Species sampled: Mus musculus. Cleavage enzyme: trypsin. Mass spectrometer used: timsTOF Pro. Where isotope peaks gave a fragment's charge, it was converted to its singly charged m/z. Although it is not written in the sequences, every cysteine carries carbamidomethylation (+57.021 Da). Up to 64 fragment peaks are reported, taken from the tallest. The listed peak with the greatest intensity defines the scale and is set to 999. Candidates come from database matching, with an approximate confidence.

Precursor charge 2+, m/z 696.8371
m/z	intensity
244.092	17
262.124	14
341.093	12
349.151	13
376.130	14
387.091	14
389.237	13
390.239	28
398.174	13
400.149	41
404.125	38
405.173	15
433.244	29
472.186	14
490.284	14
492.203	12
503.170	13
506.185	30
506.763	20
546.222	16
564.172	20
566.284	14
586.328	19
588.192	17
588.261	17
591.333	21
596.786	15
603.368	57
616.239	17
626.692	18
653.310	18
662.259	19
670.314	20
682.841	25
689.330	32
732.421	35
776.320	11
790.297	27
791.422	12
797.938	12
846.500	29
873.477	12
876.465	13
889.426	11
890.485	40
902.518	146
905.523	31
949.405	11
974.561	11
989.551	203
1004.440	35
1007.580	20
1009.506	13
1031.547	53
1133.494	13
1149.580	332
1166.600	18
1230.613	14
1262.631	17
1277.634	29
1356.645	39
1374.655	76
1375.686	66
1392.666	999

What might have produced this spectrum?
- DQCSGLEK[hydroxyisobutyryl]ELK - good, 90%

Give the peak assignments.
parent at 1392.666; y(9) at 1149.580; y(8) at 989.551; y(7) at 902.518; y(4) at 603.368; b(3) at 404.125; b(8) at 1004.440; y(5) at 732.421; y(10) at 1277.634; b(7) at 790.297; b(2) at 244.092; y(9)-H2O++ at 566.284; b(3)-NH3 at 387.091; a(3) at 376.130; y(3) at 389.237; b(9) at 1133.494

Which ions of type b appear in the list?
b2, b3, b7, b8 and b9.